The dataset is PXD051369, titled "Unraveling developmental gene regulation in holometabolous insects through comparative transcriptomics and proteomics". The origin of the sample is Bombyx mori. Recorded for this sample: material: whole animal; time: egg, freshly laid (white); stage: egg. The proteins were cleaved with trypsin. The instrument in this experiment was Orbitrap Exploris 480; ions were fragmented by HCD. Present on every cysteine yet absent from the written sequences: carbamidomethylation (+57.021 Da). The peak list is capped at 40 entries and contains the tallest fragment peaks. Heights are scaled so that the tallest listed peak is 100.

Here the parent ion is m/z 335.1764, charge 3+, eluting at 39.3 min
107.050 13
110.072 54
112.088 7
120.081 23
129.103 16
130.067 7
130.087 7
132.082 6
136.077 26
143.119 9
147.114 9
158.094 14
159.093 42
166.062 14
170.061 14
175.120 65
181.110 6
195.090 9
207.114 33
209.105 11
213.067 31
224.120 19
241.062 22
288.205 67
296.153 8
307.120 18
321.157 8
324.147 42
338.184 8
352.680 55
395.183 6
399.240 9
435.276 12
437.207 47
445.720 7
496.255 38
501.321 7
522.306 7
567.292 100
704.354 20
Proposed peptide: IWHAGTYR (99%)
PTMs: none
Elemental formula: C47H66N14O11
Bond coverage: 6 of 7
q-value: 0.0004
Ions assigned:
110.072 imm H
112.088 imm R-NH3
136.077 imm Y
158.094 y1-NH3
159.093 imm W
175.120 y1
181.110 HA-CO internal
209.105 HA internal
296.153 WH-CO internal
321.157 y2-NH3
324.147 WH internal
338.184 y2
352.680 y6++
395.183 WHA internal
437.207 y7-NH3++
445.720 y7++
496.255 y4
567.292 y5
704.354 y6